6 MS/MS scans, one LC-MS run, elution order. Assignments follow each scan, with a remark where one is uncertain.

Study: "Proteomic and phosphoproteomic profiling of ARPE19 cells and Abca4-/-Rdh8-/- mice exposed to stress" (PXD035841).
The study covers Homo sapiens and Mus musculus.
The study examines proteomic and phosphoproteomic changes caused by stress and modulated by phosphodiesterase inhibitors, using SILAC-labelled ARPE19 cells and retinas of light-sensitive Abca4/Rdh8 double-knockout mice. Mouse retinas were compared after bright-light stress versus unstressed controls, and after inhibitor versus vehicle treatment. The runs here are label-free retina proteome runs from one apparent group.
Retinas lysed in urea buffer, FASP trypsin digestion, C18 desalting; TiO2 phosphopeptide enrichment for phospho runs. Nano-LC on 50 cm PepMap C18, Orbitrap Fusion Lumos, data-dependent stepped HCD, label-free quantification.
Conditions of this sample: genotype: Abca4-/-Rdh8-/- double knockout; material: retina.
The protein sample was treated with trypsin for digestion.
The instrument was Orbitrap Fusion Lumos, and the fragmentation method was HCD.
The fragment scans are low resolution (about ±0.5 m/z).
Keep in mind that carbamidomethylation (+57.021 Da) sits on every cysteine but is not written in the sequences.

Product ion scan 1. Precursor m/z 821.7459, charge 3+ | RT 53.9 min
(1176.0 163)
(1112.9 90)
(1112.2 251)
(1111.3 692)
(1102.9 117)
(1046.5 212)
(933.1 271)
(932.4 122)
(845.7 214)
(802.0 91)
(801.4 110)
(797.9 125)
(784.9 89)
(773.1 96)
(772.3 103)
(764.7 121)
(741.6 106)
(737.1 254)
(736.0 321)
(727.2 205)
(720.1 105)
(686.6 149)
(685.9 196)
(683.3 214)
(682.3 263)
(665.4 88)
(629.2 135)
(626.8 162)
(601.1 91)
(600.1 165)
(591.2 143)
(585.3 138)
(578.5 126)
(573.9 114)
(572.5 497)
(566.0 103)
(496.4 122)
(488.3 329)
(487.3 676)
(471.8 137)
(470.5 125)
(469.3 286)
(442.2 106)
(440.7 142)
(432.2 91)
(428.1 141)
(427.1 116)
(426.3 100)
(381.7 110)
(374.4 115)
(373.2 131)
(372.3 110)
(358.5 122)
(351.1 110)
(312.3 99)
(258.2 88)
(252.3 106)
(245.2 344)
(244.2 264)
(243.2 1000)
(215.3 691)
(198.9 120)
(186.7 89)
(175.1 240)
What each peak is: 175.1 (y1), 215.3 (a2), 243.2 (b2), 372.3 (b3 or y3-NH3), 469.3 (b4-H2O), 487.3 (b4), 585.3 (y5), 600.1 (b5), 665.4 (y6-NH3), 682.3 (y6), 685.9 (y13^2), 802.0 (y15^2), 845.7 (y16^2), 932.4 (y18^2), 1046.5 (y20^2), 1111.3 (y21^2), 1176.0 (y22^2)
Best candidate: LEEDISSSMTN(+0.98)STAASRPPVTLR
Confidence: weak, 60%
Next best: LEEDISSSMTNSTAASRPPVTLR picked at isotope +1 [very weak, 20%]

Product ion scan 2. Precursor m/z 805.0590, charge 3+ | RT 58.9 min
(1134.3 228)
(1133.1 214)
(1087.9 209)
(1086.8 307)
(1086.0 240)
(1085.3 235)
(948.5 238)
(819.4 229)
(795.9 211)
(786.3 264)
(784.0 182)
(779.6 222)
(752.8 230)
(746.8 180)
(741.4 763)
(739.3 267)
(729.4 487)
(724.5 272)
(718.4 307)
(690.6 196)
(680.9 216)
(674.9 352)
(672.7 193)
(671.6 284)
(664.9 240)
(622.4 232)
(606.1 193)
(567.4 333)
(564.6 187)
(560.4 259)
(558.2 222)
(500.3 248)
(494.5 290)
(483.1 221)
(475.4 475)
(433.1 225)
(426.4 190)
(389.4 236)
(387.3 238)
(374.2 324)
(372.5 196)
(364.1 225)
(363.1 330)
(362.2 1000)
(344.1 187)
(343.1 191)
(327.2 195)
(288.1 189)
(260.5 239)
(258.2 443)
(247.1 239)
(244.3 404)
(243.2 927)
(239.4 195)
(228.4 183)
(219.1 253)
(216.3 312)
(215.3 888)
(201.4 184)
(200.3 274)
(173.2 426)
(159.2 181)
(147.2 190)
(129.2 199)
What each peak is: 129.2 (y1-H2O), 147.2 (y1), 215.3 (a2), 243.2 (b2), 260.5 (y2), 374.2 (y3), 475.4 (y4), 500.3 (b4), 718.4 (b12^2), 724.5 (y18^3), 786.3 (y13^2), 1086.0 (y18^2), 1134.3 (b19^2)
Best candidate: LEEQLNDLTELHQN(+0.98)EMTNLK
Confidence: weak, 45%
Next best: LEEQLNDLTELHQ(+0.98)NEMTNLK [very weak, 35%]; LEEQLN(+0.98)DLTELHQNEMTNLK [very weak, 10%]; LEEQLNDLTELHQNEMTNLK picked at isotope +1 [very weak, 5%]

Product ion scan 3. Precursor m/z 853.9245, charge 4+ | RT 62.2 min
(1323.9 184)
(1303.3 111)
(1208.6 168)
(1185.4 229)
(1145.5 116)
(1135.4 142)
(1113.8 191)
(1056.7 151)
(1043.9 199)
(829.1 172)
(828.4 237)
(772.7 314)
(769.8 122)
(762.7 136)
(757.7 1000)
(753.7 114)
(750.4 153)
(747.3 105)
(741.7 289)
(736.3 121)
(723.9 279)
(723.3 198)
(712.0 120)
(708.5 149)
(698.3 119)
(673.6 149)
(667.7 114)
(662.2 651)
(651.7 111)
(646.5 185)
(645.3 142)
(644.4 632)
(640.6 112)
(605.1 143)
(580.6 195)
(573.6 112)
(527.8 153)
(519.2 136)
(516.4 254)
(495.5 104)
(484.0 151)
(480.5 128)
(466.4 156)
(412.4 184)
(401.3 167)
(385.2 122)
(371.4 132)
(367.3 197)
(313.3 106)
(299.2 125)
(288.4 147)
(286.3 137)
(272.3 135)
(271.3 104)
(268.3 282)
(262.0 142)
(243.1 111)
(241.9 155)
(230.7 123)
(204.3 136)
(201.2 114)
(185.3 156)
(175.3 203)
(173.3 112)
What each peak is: 175.3 (y1), 201.2 (y3^2), 271.3 (a3 or y2-NH3), 288.4 (y2), 299.2 (b3), 401.3 (y3), 412.4 (b4), 516.4 (y4), 644.4 (y5), 645.3 (y5 13C), 723.3 (b21^3), 757.7 (y6), 828.4 (y7 or y23^3), 1185.4 (b23^2)
Best candidate: KAVLASMDNENMHTPDIGGQGTTSQAIQDIIR picked at isotope +1
Confidence: moderate, 75%
Next best: n/a

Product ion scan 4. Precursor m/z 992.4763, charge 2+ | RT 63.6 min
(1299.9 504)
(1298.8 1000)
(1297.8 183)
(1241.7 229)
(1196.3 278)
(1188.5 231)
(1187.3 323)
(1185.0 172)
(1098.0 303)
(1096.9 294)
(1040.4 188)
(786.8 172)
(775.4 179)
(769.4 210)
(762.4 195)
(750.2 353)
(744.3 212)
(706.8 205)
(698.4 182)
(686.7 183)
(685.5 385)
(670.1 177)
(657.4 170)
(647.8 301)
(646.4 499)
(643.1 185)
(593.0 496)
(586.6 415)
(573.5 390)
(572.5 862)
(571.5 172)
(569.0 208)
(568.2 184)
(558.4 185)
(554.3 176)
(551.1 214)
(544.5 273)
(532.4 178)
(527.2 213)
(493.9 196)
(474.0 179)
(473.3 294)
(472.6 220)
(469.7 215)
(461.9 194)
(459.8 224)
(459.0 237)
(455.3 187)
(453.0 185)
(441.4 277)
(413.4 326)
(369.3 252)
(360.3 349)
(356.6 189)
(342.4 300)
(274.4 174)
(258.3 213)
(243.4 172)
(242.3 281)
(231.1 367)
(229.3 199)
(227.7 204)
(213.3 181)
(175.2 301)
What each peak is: 175.2 (y1), 213.3 (b2-H2O), 231.1 (b2), 441.4 (b4-H2O), 532.4 (y5), 544.5 (a5), 554.3 (b5-H2O), 572.5 (b5), 573.5 (b5 13C), 646.4 (y6), 657.4 (a6), 685.5 (b6), 686.7 (b6 13C), 1241.7 (y11), 1298.8 (y12), 1299.9 (y12 13C)
Best candidate: VMVELLGSYTEDNASQAR picked at isotope +1
Confidence: weak, 55%
Next best: n/a

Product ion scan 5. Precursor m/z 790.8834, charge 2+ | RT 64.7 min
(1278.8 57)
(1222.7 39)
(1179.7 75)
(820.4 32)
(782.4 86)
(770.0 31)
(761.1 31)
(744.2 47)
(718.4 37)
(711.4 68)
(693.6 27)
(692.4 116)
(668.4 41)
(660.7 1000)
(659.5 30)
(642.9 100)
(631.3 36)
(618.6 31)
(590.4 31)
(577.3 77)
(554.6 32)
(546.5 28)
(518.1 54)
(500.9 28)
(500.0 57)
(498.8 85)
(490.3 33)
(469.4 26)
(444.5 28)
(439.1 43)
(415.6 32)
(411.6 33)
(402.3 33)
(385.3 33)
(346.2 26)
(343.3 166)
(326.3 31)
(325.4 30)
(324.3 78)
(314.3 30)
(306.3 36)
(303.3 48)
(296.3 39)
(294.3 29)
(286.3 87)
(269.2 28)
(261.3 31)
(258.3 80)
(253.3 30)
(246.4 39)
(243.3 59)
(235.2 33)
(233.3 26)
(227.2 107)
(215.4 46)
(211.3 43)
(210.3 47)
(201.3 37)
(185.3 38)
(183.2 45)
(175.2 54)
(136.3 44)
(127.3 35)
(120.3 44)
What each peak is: 120.3 (Imm-F), 175.2 (y1), 246.4 (y2), 286.3 (b2-NH3), 303.3 (b2), 326.3 (y3-NH3), 343.3 (y3), 385.3 (b3-NH3), 402.3 (b3), 490.3 (y4), 577.3 (y5), 631.3 (b5-NH3), 692.4 (y6), 820.4 (y7), 1179.7 (y10), 1278.8 (y11)
Best candidate: K(+43.01)MVDMLQDSFPAR
Confidence: moderate, 70%
Next best: (+43.01)-KMVDMLQDSFPAR [very weak, 20%]
The fragments leave the site open.

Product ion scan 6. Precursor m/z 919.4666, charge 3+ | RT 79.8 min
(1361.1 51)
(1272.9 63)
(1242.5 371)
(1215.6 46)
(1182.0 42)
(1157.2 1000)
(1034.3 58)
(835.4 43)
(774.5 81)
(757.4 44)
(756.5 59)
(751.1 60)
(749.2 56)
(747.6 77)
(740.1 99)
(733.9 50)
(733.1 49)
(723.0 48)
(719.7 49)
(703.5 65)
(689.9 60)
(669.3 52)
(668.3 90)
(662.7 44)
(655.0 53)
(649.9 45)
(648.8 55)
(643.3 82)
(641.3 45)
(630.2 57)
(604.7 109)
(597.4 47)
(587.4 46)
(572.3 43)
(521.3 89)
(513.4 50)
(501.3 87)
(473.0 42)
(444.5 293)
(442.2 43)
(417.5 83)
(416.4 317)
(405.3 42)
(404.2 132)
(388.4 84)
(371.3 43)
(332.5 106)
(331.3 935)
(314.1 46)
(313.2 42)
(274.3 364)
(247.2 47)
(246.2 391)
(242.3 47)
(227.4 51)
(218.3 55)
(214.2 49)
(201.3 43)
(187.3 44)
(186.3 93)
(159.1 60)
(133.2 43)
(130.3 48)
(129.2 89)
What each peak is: 129.2 (y1-H2O), 133.2 (a1), 159.1 (Imm-W), 201.3 (y2-NH3), 218.3 (y2), 246.2 (a2), 274.3 (b2), 313.2 (b3-H2O), 331.3 (b3), 404.2 (y3), 405.3 (y3 13C), 416.4 (a4), 444.5 (b4), 513.4 (a5), 587.4 (y5-NH3), 604.7 (y5), 703.5 (y6), 756.5 (b7), 774.5 (y7), 1157.2 (y21^2), 1242.5 (y23^2)
Best candidate: CLGIPNTAHFAN(+0.98)VTQIEDAVSLWAK
Confidence: very weak, 25%
Next best: CLGIPNTAHFANVTQIEDAVSLWAK picked at isotope +1 [very weak, 20%]; CLGIPN(+0.98)TAHFANVTQIEDAVSLWAK [very weak, 20%]; CLGIPNTAHFANVTQ(+0.98)IEDAVSLWAK [very weak, 20%]